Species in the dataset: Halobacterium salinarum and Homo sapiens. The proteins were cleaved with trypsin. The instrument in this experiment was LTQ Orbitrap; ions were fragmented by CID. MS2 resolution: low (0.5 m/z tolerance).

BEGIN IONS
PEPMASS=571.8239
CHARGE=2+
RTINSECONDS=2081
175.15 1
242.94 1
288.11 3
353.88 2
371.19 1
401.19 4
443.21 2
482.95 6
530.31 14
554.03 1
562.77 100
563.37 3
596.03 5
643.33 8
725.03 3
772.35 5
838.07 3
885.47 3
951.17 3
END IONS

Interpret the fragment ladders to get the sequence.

For precursor m/z 571.8239 and charge 2+: neutral mass 1141.633 Da.

y series | from C-terminus | start H2O + H+ (19.018):
y1 175.15: +156.13 = R
y2 288.11: +112.96 = L/I
y3 401.19: +113.08 = L/I
y4 530.31: +129.12 = E
y5 643.33: +113.02 = L/I
y6 772.35: +129.02 = E
y7 885.47: +113.12 = L/I
The last y ion falls 257.17 short of MH+, which corresponds to a gap that fits A + W, or E + K/Q, or R + T (order open)

So far the sequence reads (257.17 Da)LELELLR, with masses in place of the unread parts. L stands for leucine or isoleucine, which have the same mass.

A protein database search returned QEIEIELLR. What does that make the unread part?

QE weighs 257.101, for the gap of 257.17.
The peptide's calculated mass is 1141.634 Da.

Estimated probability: 99%
Annotation: 175.15 [y1]; 288.11 [y2]; 371.19 [b3]; 401.19 [y3]; 530.31 [y4]; 562.77 [prec-18^2+]; 643.33 [y5]; 772.35 [y6]; 885.47 [y7]